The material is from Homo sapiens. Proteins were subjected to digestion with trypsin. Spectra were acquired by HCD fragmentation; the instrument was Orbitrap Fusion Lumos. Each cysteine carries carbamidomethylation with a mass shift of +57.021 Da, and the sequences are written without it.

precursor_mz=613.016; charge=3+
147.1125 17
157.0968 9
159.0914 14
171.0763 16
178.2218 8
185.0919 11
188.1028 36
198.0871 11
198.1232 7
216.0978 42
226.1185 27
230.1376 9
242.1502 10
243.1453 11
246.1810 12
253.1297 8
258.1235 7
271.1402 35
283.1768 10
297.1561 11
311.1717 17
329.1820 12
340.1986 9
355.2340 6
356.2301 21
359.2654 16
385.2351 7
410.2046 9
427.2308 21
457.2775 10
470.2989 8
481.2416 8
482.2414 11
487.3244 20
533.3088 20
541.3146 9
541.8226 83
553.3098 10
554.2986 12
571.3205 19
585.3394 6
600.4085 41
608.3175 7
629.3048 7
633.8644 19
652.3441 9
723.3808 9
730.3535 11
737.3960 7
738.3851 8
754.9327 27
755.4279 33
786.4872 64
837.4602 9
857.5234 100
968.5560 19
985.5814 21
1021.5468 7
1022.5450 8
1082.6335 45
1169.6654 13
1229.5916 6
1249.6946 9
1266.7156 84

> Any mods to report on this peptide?
Yes. Modification entry: a diglycine remnant of ubiquitin on K4.

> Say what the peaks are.
147.1125: y1 +K
246.1810: y2 +V
359.2654: y3 +L
487.3244: y4 +Q
600.4085: y5 +L
786.4872: y6 +W
857.5234: y7 +A
985.5814: y8 +Q
1082.6335: y9 +P
541.8226: y9^2
1169.6654: y10 +S
585.3394: y10^2
1266.7156: y11 +P
633.8644: y11^2
754.9327: y12^2 +K(gg)
216.0978: b2 +NT
329.1820: b3 +L
571.3205: b4 +K(gg)
470.2989: y4-NH3
385.2351: y6-NH3^2
968.5560: y8-NH3
533.3088: y9-NH3^2
1249.6946: y11-NH3
198.0871: b2-H2O
311.1717: b3-H2O
553.3098: b4-H2O
554.2986: b4-NH3
737.3960: b6-H2O
738.3851: b6-NH3
837.4602: b14-NH3^2
188.1028: a2
157.0968: PS-CO internal
185.0919: PS internal
198.1232: PQ-CO internal
226.1185: PQ internal
242.1502: LQ internal
258.1235: AW internal
297.1561: PQA internal
340.1986: K(gg)P internal
355.2340: LQL internal
356.2301: LK(gg) internal
410.2046: PSPQ internal
427.2308: K(gg)PS internal
457.2775: TLK(gg) internal
481.2416: PSPQA internal
541.3146: WLQL internal
159.0914: immonium W
755.4279: y12^2 isotope

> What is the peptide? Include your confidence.
NTLK(gg)PSPQAWLQLVK [0.99]

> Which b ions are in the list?
b2, b3 and b4.

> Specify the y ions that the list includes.
y1, y2, y3, y4, y5, y6, y7, y8, y9, y10, y11 and y12.

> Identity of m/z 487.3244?
m/z 487.3244 is due to y4, that is, the last 4 residues (QLVK), charge 1+.

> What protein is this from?
E3 ubiquitin-protein ligase RNF213 (RNF213, Q63HN8), residues 3873 to 3887.